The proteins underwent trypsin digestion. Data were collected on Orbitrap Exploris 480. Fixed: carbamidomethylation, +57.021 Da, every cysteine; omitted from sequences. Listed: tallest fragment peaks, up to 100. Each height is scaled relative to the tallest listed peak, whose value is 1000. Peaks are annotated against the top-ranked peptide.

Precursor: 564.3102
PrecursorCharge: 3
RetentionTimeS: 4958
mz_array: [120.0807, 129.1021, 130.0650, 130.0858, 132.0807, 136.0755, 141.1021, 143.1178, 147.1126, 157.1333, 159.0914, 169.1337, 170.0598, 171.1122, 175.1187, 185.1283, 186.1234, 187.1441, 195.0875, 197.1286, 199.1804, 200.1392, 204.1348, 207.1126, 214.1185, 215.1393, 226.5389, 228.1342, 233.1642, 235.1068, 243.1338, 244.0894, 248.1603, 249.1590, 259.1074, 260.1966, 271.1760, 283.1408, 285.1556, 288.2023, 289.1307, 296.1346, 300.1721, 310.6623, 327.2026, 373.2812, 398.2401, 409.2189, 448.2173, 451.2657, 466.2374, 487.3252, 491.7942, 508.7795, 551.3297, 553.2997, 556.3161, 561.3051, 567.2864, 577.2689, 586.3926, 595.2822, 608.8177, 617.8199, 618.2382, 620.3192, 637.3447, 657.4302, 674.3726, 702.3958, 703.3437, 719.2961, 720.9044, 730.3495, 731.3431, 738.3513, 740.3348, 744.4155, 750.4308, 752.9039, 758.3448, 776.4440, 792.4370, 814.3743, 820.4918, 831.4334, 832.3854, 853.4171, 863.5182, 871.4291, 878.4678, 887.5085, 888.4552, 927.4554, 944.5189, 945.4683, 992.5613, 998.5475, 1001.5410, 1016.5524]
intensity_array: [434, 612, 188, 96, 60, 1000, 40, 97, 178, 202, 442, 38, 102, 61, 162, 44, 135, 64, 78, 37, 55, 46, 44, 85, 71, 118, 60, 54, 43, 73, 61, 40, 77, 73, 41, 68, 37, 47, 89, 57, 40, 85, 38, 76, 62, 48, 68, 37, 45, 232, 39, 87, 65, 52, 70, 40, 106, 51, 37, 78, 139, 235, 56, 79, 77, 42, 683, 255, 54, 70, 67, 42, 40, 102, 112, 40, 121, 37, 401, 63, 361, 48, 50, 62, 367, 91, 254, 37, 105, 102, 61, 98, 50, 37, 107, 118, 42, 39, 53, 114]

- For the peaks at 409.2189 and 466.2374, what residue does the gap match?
  Peak-to-peak difference 57.0185; matches glycine (G), residue mass 57.0215.

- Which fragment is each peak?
  y1-H2O at 129.10, y1-NH3 at 130.09, immonium Y at 136.08, y1 at 147.11, y3²⁺ at 187.14, b2 at 195.09, y2 at 260.20, internal AVN at 285.16, b3 at 296.13, internal VNL at 327.20, y3 at 373.28, internal AVNL at 398.24, b4 at 409.22, internal YAVN at 448.22, b5 at 466.24, y4 at 487.33, a6 at 567.29, b6-H2O at 577.27, y5 at 586.39, b6 at 595.28, y6 at 657.43, a7 at 730.35, b7-H2O at 740.33, b7 at 758.34, y7 at 820.49, b8-H2O at 853.42, b8 at 871.43

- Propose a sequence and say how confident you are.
  GHTLGEYIYAVNLLK [99%]

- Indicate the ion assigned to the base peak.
  Ion: immonium Y. m/z: 136.0755. Corresponds to the immonium ion of tyrosine.